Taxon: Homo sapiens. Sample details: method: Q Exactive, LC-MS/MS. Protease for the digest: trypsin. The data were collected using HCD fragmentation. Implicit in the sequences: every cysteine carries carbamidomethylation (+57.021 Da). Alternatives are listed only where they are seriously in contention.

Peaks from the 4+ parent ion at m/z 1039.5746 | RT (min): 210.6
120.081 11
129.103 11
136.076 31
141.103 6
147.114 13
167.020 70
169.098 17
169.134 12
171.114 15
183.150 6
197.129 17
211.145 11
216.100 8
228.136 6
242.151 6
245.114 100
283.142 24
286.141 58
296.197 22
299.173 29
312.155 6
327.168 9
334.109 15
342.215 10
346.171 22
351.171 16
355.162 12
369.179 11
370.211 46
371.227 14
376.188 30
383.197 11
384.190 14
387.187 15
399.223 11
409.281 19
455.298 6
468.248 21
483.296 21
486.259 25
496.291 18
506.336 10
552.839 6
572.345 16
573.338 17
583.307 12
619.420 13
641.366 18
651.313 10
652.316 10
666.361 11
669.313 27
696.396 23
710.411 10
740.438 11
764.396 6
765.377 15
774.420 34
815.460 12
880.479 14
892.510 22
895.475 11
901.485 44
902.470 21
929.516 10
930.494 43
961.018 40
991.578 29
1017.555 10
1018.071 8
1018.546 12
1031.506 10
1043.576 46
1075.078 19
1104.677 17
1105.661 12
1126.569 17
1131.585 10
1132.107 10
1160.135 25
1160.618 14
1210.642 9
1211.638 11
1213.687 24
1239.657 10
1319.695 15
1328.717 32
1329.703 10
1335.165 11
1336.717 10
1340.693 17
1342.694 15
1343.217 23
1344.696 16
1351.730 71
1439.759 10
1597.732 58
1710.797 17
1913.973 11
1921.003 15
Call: VADLSPIPVVLYSVPANTGLDLPVDAVVTLSQHPNIVGM[+15.9949]K (very high, 99%)
PTMs: oxidation on M39; Elemental formula: C188H308N46O57S; Calculated monoisotopic mass: 4154.2337 Da; Explained intensity: 45%; Cleavages seen: 22 of 39; Source protein: 4-hydroxy-2-oxoglutarate aldolase, mitochondrial (HOGA1, Q86XE5); Species: Homo sapiens; Precursor neutral mass: 4154.269 Da
Matched peaks:
ion	m/z
y1-H2O	129.103
immonium Y	136.076
y1	147.114
b2	171.114
int(PAN)	283.142
b3	286.141
int(PVV)	296.197
int(PVD)	312.155
y3	351.171
a4	371.227
y10(3+)	376.188
int(PVDA)	383.197
int(PANT)	384.190
int(ADLS)	387.187
b4	399.223
int(IPVV)	409.281
b5-H2O	468.248
b5	486.259
int(PIPVV)	506.336
int(PVVLY)	572.345
b6	583.307
int(PIPVVL)	619.420
b7	696.396
y7	774.420
b9	892.510
y26(3+)	901.485
y18(2+)	961.018
b10	991.578
y19(2+)	1017.555
y20(2+)	1075.078
b11	1104.677
y10	1126.569
y22(2+)	1160.135
y23(2+)	1210.642
y11	1239.657
y12	1340.693
y26-H2O(2+)	1342.694
y26-NH3(2+)	1343.217
y26(2+)	1351.730
y13	1439.759
y18	1921.003